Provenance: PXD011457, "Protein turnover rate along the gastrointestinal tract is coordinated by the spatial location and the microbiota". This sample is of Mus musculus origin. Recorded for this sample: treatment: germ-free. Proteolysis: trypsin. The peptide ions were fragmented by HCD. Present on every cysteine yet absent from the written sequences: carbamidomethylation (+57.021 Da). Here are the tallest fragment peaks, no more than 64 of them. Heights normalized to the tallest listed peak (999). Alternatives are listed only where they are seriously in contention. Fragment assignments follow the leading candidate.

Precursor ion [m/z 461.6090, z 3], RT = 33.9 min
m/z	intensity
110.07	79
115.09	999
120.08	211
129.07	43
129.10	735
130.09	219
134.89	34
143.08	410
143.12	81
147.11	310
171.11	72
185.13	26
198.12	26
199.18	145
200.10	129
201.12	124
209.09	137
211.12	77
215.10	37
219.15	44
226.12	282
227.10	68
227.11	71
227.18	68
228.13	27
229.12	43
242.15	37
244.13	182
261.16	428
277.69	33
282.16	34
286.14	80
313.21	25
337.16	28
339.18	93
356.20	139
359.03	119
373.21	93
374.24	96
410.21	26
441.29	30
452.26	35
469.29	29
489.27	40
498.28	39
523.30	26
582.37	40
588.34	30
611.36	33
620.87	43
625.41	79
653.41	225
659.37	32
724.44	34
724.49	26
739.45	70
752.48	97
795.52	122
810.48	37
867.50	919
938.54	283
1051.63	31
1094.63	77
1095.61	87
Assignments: 147.11: y1; 261.16: y2; 374.24: y3; 489.27: y4; 588.34: y5; 659.37: y6; 620.87: y12++; 143.08: b2; 200.10: b3; 498.28: b6; 611.36: b7; 129.10: y1-H2O; 130.09: y1-NH3; 244.13: y2-NH3; 115.09: a2; 286.14: internal AVD; 356.20: internal GAAR
Shortlist:
* AAGAARIIAVDINK [0.99]
Modifications: none
Calculated mass: 1381.8041 Da
Precursor error: +0.7 ppm
Bonds covered: 10 of 13
Protein match: Alcohol dehydrogenase 1 (Adh1, P00329)
Taxon: Mus musculus
Neutral mass: 1381.805 Da
Stretches of unproven order: A4-R6